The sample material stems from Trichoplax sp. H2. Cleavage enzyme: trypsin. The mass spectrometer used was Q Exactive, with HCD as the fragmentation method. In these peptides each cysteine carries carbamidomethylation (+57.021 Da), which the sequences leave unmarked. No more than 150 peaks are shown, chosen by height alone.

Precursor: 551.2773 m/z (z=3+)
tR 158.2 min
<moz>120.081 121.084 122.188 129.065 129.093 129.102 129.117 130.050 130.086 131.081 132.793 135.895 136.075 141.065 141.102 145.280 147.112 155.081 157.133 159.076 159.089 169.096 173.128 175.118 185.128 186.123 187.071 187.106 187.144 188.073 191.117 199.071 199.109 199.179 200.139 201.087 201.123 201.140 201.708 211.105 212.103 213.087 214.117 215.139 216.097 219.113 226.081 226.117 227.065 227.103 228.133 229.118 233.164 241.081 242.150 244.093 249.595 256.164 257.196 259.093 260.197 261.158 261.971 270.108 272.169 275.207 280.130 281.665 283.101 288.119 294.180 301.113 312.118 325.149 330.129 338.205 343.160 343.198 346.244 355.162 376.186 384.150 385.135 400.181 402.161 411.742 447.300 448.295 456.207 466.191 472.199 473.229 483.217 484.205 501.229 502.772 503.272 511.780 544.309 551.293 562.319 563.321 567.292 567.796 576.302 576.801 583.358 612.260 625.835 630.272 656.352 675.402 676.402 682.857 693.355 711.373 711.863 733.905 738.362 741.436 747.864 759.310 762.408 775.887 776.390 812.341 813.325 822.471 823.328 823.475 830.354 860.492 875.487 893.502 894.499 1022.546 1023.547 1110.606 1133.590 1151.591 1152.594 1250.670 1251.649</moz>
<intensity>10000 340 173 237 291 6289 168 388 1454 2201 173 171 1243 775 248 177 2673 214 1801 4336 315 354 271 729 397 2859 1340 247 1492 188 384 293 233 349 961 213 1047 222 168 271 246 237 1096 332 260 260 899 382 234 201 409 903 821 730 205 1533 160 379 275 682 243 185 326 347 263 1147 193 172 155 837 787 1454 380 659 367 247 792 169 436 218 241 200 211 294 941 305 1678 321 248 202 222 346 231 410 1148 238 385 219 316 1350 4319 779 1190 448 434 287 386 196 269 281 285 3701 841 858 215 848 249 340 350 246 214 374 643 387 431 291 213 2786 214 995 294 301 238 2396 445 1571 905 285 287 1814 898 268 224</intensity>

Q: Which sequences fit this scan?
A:
1. TGENVEEAFLDTAKK: very high

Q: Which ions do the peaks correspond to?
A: 147.112 -> y1, 275.207 -> y2, 346.244 -> y3, 562.319 -> y5, 281.665 -> y5(2+), 675.402 -> y6, 338.205 -> y6(2+), 822.471 -> y7, 411.742 -> y7(2+), 893.502 -> y8, 1022.546 -> y9, 511.780 -> y9(2+), 1151.591 -> y10, 576.302 -> y10(2+), 1250.670 -> y11, 625.835 -> y11(2+), 682.857 -> y12(2+), 775.887 -> y14(2+), 159.076 -> b2, 288.119 -> b3, 402.161 -> b4, 501.229 -> b5, 630.272 -> b6, 759.310 -> b7, 830.354 -> b8, 129.102 -> y1-H2O, 130.086 -> y1-NH3, 257.196 -> y2-H2O, 544.309 -> y5-H2O, 502.772 -> y9-H2O(2+), 1133.590 -> y10-H2O, 567.292 -> y10-H2O(2+), 141.065 -> b2-H2O, 270.108 -> b3-H2O, 384.150 -> b4-H2O, 385.135 -> b4-NH3, 483.217 -> b5-H2O, 484.205 -> b5-NH3, 612.260 -> b6-H2O, 812.341 -> b8-H2O, 813.325 -> b8-NH3, 131.081 -> a2, 186.123 -> internal NV-CO, 187.071 -> internal GE, 191.117 -> internal AF-CO, 200.139 -> internal AK, 201.087 -> internal EA, 201.123 -> internal VE-CO, 211.105 -> internal VE-H2O, 214.117 -> internal NV, 216.097 -> internal EN-CO, 219.113 -> internal AF, 226.081 -> internal EN-H2O, 229.118 -> internal VE, 233.164 -> internal FL-CO, 241.081 -> internal EE-H2O, 244.093 -> internal EN, 259.093 -> internal EE, 261.158 -> internal FL, 283.101 -> internal GEN-H2O, 301.113 -> internal GEN, 312.118 -> internal EEA-H2O, 325.149 -> internal ENV-H2O, 330.129 -> internal EEA, 343.160 -> internal ENV, 376.186 -> internal FLD, 400.181 -> internal GENV, 120.081 -> immonium F, 121.084 -> immonium F M+1, 188.073 -> internal GE M+1, 201.140 -> internal AK M+1, 563.321 -> y5 M+1, 567.796 -> y10-H2O(2+) M+1, 576.801 -> y10(2+) M+1, 676.402 -> y6 M+1, 776.390 -> y14(2+) M+1, 823.475 -> y7 M+1, 894.499 -> y8 M+1, 1023.547 -> y9 M+1, 1152.594 -> y10 M+1

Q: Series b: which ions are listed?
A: b2, b3, b4, b5, b6, b7 and b8.

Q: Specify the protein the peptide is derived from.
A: Ras-related protein Rab-14 (TRIADDRAFT_49865, B3RN97, Trichoplax adhaerens), residues 158 to 172.

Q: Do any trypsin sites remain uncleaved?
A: Yes, 1: after K14.

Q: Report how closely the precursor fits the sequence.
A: Against the calculated m/z of 551.2773, the error is 0.0 ppm.